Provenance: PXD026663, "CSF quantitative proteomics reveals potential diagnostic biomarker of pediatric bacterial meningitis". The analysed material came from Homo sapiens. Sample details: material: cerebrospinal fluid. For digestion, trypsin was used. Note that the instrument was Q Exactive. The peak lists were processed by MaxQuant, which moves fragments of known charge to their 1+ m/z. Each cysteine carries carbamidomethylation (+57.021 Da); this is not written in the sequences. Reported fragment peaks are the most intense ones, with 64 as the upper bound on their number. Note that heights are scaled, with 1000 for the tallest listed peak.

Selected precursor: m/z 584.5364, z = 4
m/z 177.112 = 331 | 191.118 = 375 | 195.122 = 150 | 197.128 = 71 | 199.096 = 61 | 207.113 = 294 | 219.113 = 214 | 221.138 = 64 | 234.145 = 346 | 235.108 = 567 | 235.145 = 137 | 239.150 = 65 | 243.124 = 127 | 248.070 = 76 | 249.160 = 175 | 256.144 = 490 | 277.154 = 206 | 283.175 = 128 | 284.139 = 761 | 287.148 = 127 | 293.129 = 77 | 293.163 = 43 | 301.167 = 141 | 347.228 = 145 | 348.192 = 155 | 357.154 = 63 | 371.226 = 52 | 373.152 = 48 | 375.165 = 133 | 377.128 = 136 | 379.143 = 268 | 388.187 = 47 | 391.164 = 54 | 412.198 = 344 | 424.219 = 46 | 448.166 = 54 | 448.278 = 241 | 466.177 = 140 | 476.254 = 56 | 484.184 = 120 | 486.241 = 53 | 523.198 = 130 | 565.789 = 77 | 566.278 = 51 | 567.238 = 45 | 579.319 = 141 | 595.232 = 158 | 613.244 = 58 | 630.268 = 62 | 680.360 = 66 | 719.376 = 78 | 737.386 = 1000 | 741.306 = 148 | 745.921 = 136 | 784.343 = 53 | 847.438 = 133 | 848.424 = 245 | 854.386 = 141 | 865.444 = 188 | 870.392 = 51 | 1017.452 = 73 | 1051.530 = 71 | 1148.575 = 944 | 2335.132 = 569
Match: AFCSFQIYAVPWQGTMTLSK (prob. 0.99)
Calculated monoisotopic mass: 2334.1177 Da
Explained intensity: 79%
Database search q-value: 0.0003
Taxon: Homo sapiens
Assignments:
191.118 → a2
197.128 → int(VP)
207.113 → int(SF-CO)
219.113 → b2
234.145 → y2
235.108 → int(SF)
248.070 → int(CS)
249.160 → int(IY-CO)
256.144 → int(PW-CO)
277.154 → int(IY)
284.139 → int(PW)
347.228 → y3
348.192 → int(IYA)
379.143 → b3
391.164 → int(GTMT)
412.198 → int(PWQ)
424.219 → y8-H2O++
448.166 → b4-H2O
448.278 → y4
466.177 → b4
476.254 → int(SFQI)
523.198 → int(CSFQ)
565.789 → y10-H2O++
566.278 → y10-NH3++
579.319 → y5
595.232 → b5-H2O
613.244 → b5
680.360 → y6
719.376 → y7-H2O
737.386 → y7
741.306 → b6
847.438 → y8-H2O
848.424 → y8-NH3
854.386 → b7
865.444 → y8
1017.452 → b8
1051.530 → y9
1148.575 → y10
2335.132 → precursor